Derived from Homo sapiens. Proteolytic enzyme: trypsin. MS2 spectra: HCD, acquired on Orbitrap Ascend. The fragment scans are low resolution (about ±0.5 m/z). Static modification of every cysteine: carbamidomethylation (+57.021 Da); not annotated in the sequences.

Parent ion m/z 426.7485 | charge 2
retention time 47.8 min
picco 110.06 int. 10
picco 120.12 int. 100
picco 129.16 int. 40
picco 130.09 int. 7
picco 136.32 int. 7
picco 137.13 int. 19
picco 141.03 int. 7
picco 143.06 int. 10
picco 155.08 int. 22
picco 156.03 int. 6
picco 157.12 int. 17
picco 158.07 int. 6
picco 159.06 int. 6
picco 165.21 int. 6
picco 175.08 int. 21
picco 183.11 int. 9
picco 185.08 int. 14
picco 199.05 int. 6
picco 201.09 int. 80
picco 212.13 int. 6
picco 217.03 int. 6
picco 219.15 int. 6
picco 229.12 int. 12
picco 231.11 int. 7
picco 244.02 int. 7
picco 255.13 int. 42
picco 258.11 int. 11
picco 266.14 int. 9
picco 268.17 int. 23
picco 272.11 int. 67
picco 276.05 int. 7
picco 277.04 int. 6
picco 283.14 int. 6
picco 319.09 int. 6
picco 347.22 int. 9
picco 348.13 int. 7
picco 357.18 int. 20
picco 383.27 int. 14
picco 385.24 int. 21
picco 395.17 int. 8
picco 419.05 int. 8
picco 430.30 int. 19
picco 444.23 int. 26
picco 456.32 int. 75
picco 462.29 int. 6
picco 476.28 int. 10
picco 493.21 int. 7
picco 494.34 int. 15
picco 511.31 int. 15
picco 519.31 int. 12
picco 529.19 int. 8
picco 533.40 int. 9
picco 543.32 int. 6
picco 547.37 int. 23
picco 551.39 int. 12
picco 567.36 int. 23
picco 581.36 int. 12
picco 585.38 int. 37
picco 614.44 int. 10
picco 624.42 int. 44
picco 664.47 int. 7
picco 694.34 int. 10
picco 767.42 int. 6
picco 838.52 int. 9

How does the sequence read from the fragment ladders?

The neutral mass calculated from the precursor m/z 426.7485 and charge 2+ is 851.482 Da.

Reading the y ions from the C-terminus, with water plus a proton (19.018) as the start:
y? 155.08: +136.06 = an unresolved gap
y? 268.17: +113.09 = L/I
y? 383.27: +115.10 = D
y? 511.31: +128.04 = K/Q
y? 624.42: +113.11 = L/I
Final y -> MH+: 228.07 = a gap that may be D + L/I, or E + V, or M + P, or N + N (this step gives no order)

From a start of one proton (1.007), the b ions read from the N-terminal end:
b2 229.12: +228.11 = a gap that may be D + L/I, or E + V, or M + P, or N + N (this step gives no order)
b? 585.38: +356.26 = an unresolved gap
Delta (MH+ - H2O - last b): 249.10 = an unresolved gap

So far the sequence reads [gap 228.11]L(K/Q)DL[gap 136.06], with masses in place of the unread parts. Leu and Ile weigh the same, so both are written L.

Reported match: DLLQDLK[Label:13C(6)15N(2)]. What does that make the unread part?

228.11 Da is DL, whose residues add up to 228.111.
136.06 Da is K[Label:13C(6)15N(2)], whose residues add up to 136.109.
Peptide mass: 851.484 Da (calculated).

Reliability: probable
Labelled peaks:
137.13,y1-H2O
155.08,y1
201.09,a2
212.13,b2-NH3
229.12,b2
268.17,y2
383.27,y3
493.21,y4-H2O
494.34,y4-NH3
511.31,y4
567.36,b5-H2O
585.38,b5
624.42,y5